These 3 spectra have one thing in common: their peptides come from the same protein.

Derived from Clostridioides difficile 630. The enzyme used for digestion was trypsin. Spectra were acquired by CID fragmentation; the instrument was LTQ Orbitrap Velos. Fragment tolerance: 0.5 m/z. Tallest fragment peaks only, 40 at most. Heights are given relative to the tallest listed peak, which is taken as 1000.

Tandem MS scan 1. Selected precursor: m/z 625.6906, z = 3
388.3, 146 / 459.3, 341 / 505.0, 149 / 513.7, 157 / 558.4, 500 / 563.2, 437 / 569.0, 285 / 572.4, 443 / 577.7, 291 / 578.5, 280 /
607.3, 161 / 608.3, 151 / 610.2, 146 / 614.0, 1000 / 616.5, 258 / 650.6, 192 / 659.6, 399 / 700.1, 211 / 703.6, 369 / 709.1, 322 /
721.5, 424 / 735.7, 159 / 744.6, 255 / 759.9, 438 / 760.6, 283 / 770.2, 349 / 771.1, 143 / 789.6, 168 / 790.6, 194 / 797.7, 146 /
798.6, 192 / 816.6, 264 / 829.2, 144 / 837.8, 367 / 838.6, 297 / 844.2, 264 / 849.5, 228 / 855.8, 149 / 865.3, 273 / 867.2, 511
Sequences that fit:
1. AATLLKEGLEQYVALQK	0.99
Fragment matches:
ion	m/z
y3	388.3
y4	459.3
b10-H2O^2+	505.0
y5	558.4
b11-H2O^2+	569.0
b11^2+	577.7
b12-H2O^2+	650.6
b12^2+	659.6
b13-H2O^2+	700.1
y12^2+	703.6
b13^2+	709.1
y6	721.5
b14-H2O^2+	735.7
b14^2+	744.6
y13^2+	759.9
y14^2+	816.6
y7	849.5
b16^2+	865.3
y15^2+	867.2

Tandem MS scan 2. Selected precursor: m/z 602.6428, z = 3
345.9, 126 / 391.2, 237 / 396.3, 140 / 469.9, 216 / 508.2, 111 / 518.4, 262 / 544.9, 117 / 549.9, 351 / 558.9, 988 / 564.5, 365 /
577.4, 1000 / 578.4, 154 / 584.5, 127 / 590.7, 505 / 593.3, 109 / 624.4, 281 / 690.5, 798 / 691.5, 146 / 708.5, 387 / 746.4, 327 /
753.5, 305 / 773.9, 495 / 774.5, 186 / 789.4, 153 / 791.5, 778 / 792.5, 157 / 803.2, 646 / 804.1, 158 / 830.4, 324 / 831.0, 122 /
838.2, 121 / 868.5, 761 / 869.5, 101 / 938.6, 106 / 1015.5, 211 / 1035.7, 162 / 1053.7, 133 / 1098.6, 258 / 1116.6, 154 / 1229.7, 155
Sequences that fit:
1. LPVENAEDFTIWMLK	0.99
Fragment matches:
ion	m/z
y5^2+	345.9
y3	391.2
y6^2+	396.3
y7^2+	469.9
b9^2+	508.2
y8-H2O^2+	518.4
b10-H2O^2+	549.9
b10^2+	558.9
y4	577.4
y4 isotope	578.4
b6	624.4
y5	690.5
y5 isotope	691.5
b12^2+	708.5
b7	753.5
b13^2+	773.9
y13-H2O^2+	789.4
y6	791.5
y6 isotope	792.5
b14^2+	830.4
b8	868.5
b8 isotope	869.5
y7	938.6
b9	1015.5
y8	1053.7
b10-H2O	1098.6
b10	1116.6
b11	1229.7

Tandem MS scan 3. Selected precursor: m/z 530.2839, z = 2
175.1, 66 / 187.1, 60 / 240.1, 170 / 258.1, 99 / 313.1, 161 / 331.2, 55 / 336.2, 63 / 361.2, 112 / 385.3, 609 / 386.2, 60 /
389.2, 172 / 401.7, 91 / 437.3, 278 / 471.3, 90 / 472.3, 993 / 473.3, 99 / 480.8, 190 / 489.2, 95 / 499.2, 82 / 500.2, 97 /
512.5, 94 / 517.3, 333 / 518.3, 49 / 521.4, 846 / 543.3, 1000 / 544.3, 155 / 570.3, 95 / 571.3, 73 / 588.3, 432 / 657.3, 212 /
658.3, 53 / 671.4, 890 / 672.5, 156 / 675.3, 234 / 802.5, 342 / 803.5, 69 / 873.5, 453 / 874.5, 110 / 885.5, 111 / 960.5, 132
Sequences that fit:
1. VSAMQASPIR	0.99
Fragment matches:
ion	m/z
y1	175.1
b2	187.1
b3-H2O	240.1
b3	258.1
y6^2+	336.2
a4	361.2
y3	385.3
y3 isotope	386.2
b4	389.2
y7^2+	401.7
y8^2+	437.3
y4	472.3
y4 isotope	473.3
y9^2+	480.8
a5	489.2
b5-H2O	499.2
b5-NH3	500.2
b5	517.3
b5 isotope	518.3
prec-H2O^2+	521.4
y5	543.3
y5 isotope	544.3
b6-H2O	570.3
b6	588.3
b7-H2O	657.3
y6	671.4
y6 isotope	672.5
b7	675.3
y7	802.5
y7 isotope	803.5
y8	873.5
y8 isotope	874.5
b9	885.5
y9	960.5

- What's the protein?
  Aminotransferase (aspB, Q18BK6).

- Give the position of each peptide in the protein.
  VSAMQASPIR (7-16), LPVENAEDFTIWMLK (326-340), AATLLKEGLEQYVALQK (382-398).

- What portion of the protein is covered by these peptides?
  42 of 398 residues, which is 11%.